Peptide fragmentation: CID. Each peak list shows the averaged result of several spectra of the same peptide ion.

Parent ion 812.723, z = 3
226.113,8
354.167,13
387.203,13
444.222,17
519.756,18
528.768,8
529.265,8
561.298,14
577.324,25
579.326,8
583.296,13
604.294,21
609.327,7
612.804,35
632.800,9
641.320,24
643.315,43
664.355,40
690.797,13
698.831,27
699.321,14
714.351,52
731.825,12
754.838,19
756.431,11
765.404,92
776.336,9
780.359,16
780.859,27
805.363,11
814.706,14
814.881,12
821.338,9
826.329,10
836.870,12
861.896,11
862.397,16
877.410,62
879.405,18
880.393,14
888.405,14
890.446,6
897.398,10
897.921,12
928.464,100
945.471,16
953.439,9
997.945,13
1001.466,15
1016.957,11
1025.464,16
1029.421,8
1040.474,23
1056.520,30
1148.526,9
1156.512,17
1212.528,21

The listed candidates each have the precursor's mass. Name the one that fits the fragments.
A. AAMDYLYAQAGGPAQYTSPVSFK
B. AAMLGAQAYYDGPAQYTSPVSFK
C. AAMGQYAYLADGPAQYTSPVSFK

(B)

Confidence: 99%
Annotated peaks: 226.113 [internal-GPA]; 354.167 [internal-GPAQ]; 387.203 [b4]; 444.222 [b5]; 519.756 [y9-H2O++]; 528.768 [y9++]; 529.265 [y9++ iso1]; 577.324 [y5]; 604.294 [y11-NH3++]; 612.804 [y11++]; 632.800 [y12-NH3++]; 641.320 [y12++]; 643.315 [b7]; 664.355 [y6]; 698.831 [y13++]; 699.321 [y13++ iso1]; 714.351 [b8]; 765.404 [y7]; 780.359 [y14++]; 780.859 [y14++ iso1]; 861.896 [y15++]; 862.397 [y15++ iso1]; 877.410 [b9]; 888.405 [y16-H2O++]; 897.398 [y16++]; 928.464 [y8]; 1016.957 [y19-NH3++]; 1025.464 [y19++]; 1040.474 [b10]; 1056.520 [y9]; 1212.528 [b12]